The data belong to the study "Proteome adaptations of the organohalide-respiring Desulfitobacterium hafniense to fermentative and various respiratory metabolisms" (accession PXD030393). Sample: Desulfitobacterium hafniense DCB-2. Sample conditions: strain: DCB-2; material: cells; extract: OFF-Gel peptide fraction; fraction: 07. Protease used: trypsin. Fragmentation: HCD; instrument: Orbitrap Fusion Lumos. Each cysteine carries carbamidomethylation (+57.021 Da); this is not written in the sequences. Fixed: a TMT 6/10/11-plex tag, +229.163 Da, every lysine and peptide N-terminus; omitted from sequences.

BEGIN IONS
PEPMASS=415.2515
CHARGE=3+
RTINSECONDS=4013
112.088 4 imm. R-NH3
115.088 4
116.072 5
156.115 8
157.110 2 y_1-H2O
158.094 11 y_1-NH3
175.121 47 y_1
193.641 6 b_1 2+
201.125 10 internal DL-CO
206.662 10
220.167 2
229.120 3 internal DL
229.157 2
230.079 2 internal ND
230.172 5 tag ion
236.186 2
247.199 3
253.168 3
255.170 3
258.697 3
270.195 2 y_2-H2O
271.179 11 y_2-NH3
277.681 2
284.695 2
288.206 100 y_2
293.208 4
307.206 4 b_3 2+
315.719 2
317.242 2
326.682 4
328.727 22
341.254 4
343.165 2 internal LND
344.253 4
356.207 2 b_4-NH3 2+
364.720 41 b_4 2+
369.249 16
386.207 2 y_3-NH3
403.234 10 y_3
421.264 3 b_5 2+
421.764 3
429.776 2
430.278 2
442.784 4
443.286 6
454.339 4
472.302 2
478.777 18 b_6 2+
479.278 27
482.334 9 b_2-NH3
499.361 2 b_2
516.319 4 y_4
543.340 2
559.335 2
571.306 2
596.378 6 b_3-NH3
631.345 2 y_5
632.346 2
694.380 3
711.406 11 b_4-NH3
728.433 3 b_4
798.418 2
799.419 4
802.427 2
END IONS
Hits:
* RLNDLDIR [0.99]
PTMs: only the fixed ones
Calculated mass: 1242.7247 Da
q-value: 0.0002
Source protein: Threonine--tRNA ligase (thrS, B8FZH0)
Taxon: Desulfitobacterium hafniense
Observed mass: 1242.733 Da